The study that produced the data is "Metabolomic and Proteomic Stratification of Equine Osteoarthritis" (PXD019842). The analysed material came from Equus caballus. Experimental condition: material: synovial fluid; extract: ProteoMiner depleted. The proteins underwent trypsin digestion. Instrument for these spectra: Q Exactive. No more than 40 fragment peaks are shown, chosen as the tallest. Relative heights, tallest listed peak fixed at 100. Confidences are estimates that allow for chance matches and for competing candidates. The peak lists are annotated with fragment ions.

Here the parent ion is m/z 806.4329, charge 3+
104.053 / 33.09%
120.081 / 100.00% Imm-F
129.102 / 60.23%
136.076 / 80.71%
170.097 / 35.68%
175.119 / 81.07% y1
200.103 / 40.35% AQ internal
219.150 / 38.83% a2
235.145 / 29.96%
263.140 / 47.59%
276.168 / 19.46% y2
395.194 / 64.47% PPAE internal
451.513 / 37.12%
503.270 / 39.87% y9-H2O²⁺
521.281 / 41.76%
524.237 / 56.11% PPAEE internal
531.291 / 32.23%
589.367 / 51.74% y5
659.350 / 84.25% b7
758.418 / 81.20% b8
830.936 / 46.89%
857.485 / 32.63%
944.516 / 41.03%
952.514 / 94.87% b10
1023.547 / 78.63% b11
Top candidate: FVAAQAAVPPAEELAFTDSLITR
Certainty: 90%
Source protein: Geranylgeranyl transferase type-2 subunit alpha (RABGGTA, F6WEB8); Taxon: Equus caballus; Neutral mass: 2416.277 Da